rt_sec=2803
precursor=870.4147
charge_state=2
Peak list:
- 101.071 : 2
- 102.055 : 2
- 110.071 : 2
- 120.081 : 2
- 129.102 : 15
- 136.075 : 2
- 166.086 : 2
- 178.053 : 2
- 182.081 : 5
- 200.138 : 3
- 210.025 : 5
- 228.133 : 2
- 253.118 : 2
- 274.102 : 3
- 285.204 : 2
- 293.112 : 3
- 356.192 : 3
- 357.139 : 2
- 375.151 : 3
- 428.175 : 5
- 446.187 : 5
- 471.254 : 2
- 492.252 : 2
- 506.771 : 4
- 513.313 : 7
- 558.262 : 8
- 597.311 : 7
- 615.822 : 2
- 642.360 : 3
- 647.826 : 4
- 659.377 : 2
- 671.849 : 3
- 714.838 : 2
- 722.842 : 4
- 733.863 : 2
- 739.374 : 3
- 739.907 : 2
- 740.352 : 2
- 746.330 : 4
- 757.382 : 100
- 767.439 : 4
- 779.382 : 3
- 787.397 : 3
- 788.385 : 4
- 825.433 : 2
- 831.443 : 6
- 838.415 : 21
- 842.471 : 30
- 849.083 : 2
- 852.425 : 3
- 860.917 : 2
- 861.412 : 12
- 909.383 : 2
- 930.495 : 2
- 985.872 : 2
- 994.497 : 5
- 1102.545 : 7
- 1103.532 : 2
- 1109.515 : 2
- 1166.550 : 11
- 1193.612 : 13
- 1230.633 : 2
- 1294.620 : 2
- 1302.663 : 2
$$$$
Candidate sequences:
1. SGETAKGDYPLEAVRM[Oxidation] (99%)
Chemical formula: C73H118N20O27S | Calculated mass: 1738.8196 Da | Mass error: -2.7 ppm | Intensity explained: 30% | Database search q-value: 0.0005 | Protein: Pyruvate kinase PKM (PKM, P14618) | Species: Homo sapiens | Neutral mass: 1738.815 Da
Interpreted peaks: 492.252: y4, 831.443: y7, 994.497: y8, 1109.515: y9, 1166.550: y10, 647.826: y11(2+), 733.863: y13(2+), 274.102: b3, 375.151: b4, 446.187: b5, 746.330: b8, 909.383: b9, 767.439: y7-CH4SO, 930.495: y8-CH4SO, 1102.545: y10-CH4SO, 615.822: y11-CH4SO(2+), 357.139: b4-H2O, 428.175: b5-H2O, 779.382: b15-NH3(2+), 838.415: parent-CH4SO(2+), 861.412: parent-H2O(2+), 102.055: Imm-E, 136.075: Imm-Y

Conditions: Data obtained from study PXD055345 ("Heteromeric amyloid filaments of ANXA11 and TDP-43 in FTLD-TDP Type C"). The specimen is from Homo sapiens. Conditions of this sample: material: prefrontal cortex, sarkosyl-insoluble filament extract; clinical group: FTLD-TDP type C; extract: sarkosyl-insoluble, chymotrypsin digest; fraction: 1. Proteins were subjected to digestion with chymotrypsin. These are HCD spectra acquired on Q Exactive Plus.